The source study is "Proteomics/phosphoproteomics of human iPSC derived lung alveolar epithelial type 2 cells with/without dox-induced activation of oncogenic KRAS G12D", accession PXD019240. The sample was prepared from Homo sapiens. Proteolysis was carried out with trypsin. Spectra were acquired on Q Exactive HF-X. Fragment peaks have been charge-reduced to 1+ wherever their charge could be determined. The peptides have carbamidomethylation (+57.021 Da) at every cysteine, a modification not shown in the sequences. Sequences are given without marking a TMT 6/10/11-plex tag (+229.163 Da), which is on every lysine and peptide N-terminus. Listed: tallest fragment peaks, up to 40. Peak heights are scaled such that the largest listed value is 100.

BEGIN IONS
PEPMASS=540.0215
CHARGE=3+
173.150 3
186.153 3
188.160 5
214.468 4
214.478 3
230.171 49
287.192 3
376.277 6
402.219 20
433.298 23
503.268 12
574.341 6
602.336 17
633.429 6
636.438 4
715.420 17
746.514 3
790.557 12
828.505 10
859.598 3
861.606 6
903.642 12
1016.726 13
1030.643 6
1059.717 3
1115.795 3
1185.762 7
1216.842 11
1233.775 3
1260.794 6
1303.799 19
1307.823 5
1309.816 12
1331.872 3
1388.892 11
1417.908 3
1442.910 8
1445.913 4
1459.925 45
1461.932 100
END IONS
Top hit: GDTVLLKGK
Probability correct: 0.99
Modifications: only the fixed ones
Elemental formula: C65[13C]12H135N14[15N]3O19
Mass error: -0.4 ppm
Explained intensity: 46%
Bonds covered: 8 of 8
Protein: Transitional endoplasmic reticulum ATPase (VCP, P55072)
Order not shown by the fragments: none
Interpreted peaks: tag ion at 230.171; b1 at 287.192; y1 at 376.277; b2 at 402.219; y2 at 433.298; b3 at 503.268; a4 at 574.341; b4 at 602.336; b5 at 715.420; y3 at 790.557; b6 at 828.505; y4 at 903.642; y5 at 1016.726; y6 at 1115.795; b7 at 1185.762; y7 at 1216.842; y8 at 1331.872